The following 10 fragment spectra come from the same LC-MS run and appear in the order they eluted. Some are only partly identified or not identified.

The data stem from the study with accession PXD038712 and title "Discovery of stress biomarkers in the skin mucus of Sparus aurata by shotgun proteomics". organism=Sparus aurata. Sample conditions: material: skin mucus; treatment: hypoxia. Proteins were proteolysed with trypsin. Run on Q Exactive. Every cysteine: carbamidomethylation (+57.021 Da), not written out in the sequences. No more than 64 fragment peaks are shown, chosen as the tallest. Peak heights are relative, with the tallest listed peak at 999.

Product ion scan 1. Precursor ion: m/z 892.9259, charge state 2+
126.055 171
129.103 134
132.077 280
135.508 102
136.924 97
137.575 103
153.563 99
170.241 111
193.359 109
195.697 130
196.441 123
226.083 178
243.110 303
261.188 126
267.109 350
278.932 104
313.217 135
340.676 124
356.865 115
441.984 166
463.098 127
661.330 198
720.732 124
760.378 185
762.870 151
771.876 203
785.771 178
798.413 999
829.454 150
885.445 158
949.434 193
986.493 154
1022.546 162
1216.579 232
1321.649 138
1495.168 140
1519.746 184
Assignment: NQPSAATETSPPSGQGQK
Probability correct: 90%
Alternative assignments: none found
Monoisotopic mass: 1783.8337 Da; Bonds covered: 5 of 17
Peaks accounted for:
| m/z | ion |
|---|---|
| 798.41 | y8 |
| 885.45 | y9 +S |
| 986.49 | y10 +T |
| 1216.58 | y12 +TE |
| 771.88 | y16 2+ |
| 243.11 | b2 +NQ |
| 129.10 | y1-H2O |
| 762.87 | y16-H2O 2+ |
| 226.08 | b2-NH3 |

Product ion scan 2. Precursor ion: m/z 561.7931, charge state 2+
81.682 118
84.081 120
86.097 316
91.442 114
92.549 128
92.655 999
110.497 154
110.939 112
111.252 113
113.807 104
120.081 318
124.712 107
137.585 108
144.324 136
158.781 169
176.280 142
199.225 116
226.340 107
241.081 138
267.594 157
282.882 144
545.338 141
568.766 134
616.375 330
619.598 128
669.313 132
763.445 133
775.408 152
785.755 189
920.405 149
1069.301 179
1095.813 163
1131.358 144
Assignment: EETFALASVR
Probability correct: 90%
Alternative assignments: none found
Monoisotopic mass: 1121.5717 Da; Bonds covered: 3 of 9
Peaks accounted for:
| m/z | ion |
|---|---|
| 545.34 | y5 |
| 616.38 | y6 +A |
| 763.45 | y7 +F |
| 241.08 | b2-H2O |
| 86.10 | L/I immonium |
| 120.08 | F immonium |

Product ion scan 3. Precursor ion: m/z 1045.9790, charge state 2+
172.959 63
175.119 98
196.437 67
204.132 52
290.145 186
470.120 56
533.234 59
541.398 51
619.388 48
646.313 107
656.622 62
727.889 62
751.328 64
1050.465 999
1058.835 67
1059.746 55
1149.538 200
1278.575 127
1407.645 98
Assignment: ITGNNNAQEVPCFLAGDDR
Probability correct: 90%
Alternative assignments: none found
Monoisotopic mass: 2089.9487 Da; Bonds covered: 7 of 18
Peaks accounted for:
| m/z | ion |
|---|---|
| 175.12 | y1 +R |
| 290.15 | y2 +D |
| 533.23 | y5 +AGD |
| 646.31 | y6 +L |
| 1050.47 | y9 +PCF |
| 1149.54 | y10 +V |
| 1278.58 | y11 +E |

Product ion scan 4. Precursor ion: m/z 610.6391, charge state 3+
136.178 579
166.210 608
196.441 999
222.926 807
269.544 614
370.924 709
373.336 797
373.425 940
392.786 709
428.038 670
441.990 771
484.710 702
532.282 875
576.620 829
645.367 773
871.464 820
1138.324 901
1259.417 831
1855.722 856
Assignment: VIGSDPDFQPELAAAGSR
Probability correct: 60%
Alternative assignments: other (40%)
Peaks accounted for:
| m/z | ion |
|---|---|
| 532.28 | y6 |
| 645.37 | y7 +L |
| 871.46 | y9 +PE |

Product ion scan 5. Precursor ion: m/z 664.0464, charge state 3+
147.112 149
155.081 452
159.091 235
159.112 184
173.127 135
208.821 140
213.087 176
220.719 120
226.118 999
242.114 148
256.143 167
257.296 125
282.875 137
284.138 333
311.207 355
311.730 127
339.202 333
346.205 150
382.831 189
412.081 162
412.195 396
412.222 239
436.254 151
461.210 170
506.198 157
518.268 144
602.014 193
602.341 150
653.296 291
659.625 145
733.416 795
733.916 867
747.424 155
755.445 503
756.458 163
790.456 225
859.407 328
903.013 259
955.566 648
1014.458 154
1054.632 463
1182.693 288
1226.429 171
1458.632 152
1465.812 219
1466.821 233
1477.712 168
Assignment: VSPGAIPWQVSIQVRPQK
Probability correct: 90%
Alternative assignments: none found
Monoisotopic mass: 1989.1160 Da; Bonds covered: 8 of 17
Peaks accounted for:
| m/z | ion |
|---|---|
| 147.11 | y1 +K |
| 755.45 | y6 |
| 955.57 | y8 +SI |
| 1054.63 | y9 +V |
| 1182.69 | y10 +Q |
| 1465.81 | y12 +PW |
| 733.42 | y12 2+ |
| 602.01 | y16 3+ |
| 412.22 | b5 |
| 159.11 | a2 |
| 226.12 | internal PGA |
| 242.11 | internal SPG |
| 339.20 | internal PGAI |
| 412.20 | internal PWQ |
| 436.25 | internal PGAIP |
| 159.09 | W immonium |
| 733.92 | y12 2+ iso1 |
| 1466.82 | y12 iso1 |

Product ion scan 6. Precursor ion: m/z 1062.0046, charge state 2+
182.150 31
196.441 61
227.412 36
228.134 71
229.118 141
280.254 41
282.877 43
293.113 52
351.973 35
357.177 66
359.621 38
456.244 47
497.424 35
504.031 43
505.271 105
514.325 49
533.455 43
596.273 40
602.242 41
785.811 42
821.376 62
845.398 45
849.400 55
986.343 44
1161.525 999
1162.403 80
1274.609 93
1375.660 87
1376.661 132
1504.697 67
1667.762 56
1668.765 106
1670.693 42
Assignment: VEVQYETLPGWNSDTSAAR
Probability correct: 90%
Alternative assignments: none found
Monoisotopic mass: 2121.9967 Da; Bonds covered: 8 of 18
Peaks accounted for:
| m/z | ion |
|---|---|
| 505.27 | y5 |
| 821.38 | y8 +NSD |
| 1161.53 | y11 +PGW |
| 1274.61 | y12 +L |
| 1375.66 | y13 +T |
| 1504.70 | y14 +E |
| 1667.76 | y15 +Y |
| 229.12 | b2 +VE |
| 456.24 | b4 +VQ |
| 849.40 | b7 +YET |
| 228.13 | internal VQ |
| 293.11 | internal YE |
| 357.18 | internal EVQ |
| 1376.66 | y13 iso1 |
| 1668.77 | y15 iso1 |

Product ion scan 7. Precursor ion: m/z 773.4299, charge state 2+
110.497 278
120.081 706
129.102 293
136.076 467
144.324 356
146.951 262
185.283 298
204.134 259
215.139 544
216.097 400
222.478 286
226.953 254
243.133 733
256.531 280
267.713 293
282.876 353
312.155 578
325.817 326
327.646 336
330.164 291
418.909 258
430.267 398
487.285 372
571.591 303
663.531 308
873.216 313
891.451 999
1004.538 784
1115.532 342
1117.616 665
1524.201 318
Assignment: LESVLLEQFGPSVK
Probability correct: 99%
Alternative assignments: none found
Monoisotopic mass: 1544.8450 Da; Bonds covered: 7 of 13
Peaks accounted for:
| m/z | ion |
|---|---|
| 430.27 | y4 |
| 487.29 | y5 +G |
| 891.45 | y8 +EQF |
| 1004.54 | y9 +L |
| 1117.62 | y10 +L |
| 243.13 | b2 +LE |
| 330.16 | b3 +S |
| 129.10 | y1-H2O |
| 312.16 | b3-H2O |
| 215.14 | a2 |
| 120.08 | F immonium |

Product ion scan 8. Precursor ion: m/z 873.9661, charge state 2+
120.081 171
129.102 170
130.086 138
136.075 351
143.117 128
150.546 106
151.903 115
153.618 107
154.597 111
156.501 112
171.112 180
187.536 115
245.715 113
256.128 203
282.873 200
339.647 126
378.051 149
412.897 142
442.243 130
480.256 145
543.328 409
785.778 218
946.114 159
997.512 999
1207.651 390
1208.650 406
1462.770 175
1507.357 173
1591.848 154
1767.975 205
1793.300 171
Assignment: AVNPGTPLPPMEPWLK
Probability correct: 90%
Alternative assignments: none found
Monoisotopic mass: 1745.9175 Da; Bonds covered: 5 of 15
Peaks accounted for:
| m/z | ion |
|---|---|
| 543.33 | y4 |
| 997.51 | y8 |
| 1207.65 | y10 +PL |
| 1462.77 | y13 +PGT |
| 171.11 | b2 +AV |
| 129.10 | y1-H2O |
| 130.09 | y1-NH3 |
| 143.12 | a2 |
| 256.13 | internal PGT |
| 1208.65 | y10 iso1 |

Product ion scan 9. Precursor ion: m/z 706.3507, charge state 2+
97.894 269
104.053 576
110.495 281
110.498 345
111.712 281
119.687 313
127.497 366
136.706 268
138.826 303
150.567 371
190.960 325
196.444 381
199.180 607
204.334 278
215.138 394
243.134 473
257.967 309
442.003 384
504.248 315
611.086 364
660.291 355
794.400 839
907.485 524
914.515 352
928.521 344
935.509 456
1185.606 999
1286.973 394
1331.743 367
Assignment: ELMMLFNSALDK
Probability correct: 90%
Alternative assignments: none found
Monoisotopic mass: 1410.6887 Da; Bonds covered: 3 of 11
Peaks accounted for:
| m/z | ion |
|---|---|
| 794.40 | y7 |
| 907.49 | y8 +L |
| 243.13 | b2 +EL |
| 215.14 | a2 |
| 104.05 | M immonium |

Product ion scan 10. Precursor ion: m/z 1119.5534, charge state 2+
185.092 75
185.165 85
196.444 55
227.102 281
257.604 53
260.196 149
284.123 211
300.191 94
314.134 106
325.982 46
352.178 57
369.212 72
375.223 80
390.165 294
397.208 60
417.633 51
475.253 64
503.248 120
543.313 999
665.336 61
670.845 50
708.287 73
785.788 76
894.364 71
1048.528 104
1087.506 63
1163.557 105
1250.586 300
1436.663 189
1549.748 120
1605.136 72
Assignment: VLSPEYLWSDYDQVPADIK
Probability correct: 99%
Alternative assignments: none found
Monoisotopic mass: 2237.0892 Da; Bonds covered: 9 of 18
Peaks accounted for:
| m/z | ion |
|---|---|
| 260.20 | y2 +IK |
| 375.22 | y3 +D |
| 543.31 | y5 +PA |
| 1048.53 | y9 |
| 1163.56 | y10 +D |
| 1250.59 | y11 +S |
| 1436.66 | y12 +W |
| 1549.75 | y13 +L |
| 300.19 | b3 +VLS |
| 185.17 | a2 |
| 185.09 | internal SP |
| 227.10 | internal PE |
| 284.12 | internal PAD |
| 314.13 | internal SPE |
| 390.17 | internal PEY |
| 397.21 | internal PADI |
| 503.25 | internal PEYL |